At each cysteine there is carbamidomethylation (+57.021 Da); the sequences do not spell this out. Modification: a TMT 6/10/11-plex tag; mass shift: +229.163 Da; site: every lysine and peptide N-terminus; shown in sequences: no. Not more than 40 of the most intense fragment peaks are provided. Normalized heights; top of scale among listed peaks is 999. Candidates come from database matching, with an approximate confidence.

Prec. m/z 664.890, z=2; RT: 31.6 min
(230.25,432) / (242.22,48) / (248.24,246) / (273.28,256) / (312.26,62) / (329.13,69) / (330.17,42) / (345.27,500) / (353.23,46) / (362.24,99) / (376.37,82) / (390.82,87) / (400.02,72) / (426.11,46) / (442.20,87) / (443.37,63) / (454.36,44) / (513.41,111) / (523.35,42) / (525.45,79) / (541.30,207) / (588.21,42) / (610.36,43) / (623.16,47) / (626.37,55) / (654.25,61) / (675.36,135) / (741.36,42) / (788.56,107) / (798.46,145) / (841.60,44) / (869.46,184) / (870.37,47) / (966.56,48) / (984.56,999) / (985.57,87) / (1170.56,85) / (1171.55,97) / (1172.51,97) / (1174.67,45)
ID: DPVLSGAIATR - 0.99
Molecular formula: C55[13C]4H102N15[15N]O18 | Calculated monoisotopic mass: 1327.7663 Da | Explained intensity: 57% | Cleavages seen: 7 of 10 | Neutral mass: 1327.765 Da
Marked peaks: 588.21 y6, 675.36 y7, 788.56 y8, 984.56 y10, 345.27 b1, 442.20 b2, 541.30 b3, 654.25 b4, 741.36 b5, 798.46 b6, 869.46 b7, 966.56 y10-18, 523.35 b3-18, 626.37 a4, 513.41 a3 or y5-18, 870.37 b7 13C, 985.57 y10 13C

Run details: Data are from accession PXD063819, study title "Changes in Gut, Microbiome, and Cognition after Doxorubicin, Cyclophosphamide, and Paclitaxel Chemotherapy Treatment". The biological material was derived from Mus musculus. Peptides were produced with trypsin as the protease. The mass spectrometer used for acquisition was Orbitrap Eclipse. Fragments were measured at unit resolution, so match them within 0.5 m/z.